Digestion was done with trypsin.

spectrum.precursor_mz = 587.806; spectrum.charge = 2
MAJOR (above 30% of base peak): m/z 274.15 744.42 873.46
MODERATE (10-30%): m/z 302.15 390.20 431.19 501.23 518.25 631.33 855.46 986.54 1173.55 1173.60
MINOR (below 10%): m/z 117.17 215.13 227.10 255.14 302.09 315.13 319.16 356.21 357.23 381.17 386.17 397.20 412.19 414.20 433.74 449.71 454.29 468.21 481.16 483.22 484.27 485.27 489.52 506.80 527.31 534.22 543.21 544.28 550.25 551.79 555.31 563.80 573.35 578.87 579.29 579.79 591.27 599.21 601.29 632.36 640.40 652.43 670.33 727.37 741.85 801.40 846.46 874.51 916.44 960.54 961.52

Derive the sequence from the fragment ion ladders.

The precursor's neutral mass is 1173.597 Da, given m/z 587.806 and charge 2+.

Series: y; read from: C-terminus; start: water plus a proton (19.018):
y ion 319.16: +300.14 = a gap (could be H + Y, or N + W, in either order)
y ion 390.20: +71.04 = A
y ion 518.25: +128.05 = Q
y ion 631.33: +113.08 = L/I
y ion 744.42: +113.09 = L/I
y ion 873.46: +129.04 = E
y ion 986.54: +113.08 = L/I
Going from the last y ion to the whole peptide (MH+): 188.06 = M with the terminal +57.02

Reading from the N-terminal end, the b series starts at a proton (1.007):
b ion 302.15: +301.14 = an open gap
b ion 431.19: +129.04 = E
b ion 544.28: +113.09 = L/I

From these steps alone: (cam)-MLELLQA[300.14 Da]. Read L as L or I.

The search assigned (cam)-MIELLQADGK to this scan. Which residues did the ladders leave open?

The gap of 300.14 is DGK, calculated 300.143.
Peptide mass: 1173.606 Da (calculated).

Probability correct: 85%
Also possible: M(cam)IELLQADGK, probability 5%
Labelled peaks under the best match: a2 (274.15), b2 (302.15), QAD internal (315.13), y3 (319.16), IEL internal (356.21), y4 (390.20), b3 (431.19), ELLQ internal (484.27), y9-NH3^2+ (485.27), y5-NH3 (501.23), y5 (518.25), b4 (544.28), precursor-NH3^2+ (579.29), precursor-NH3^2+ M+1 (579.79), y6 (631.33), y7 (744.42), y8-H2O (855.46), y8 (873.46), y9 (986.54)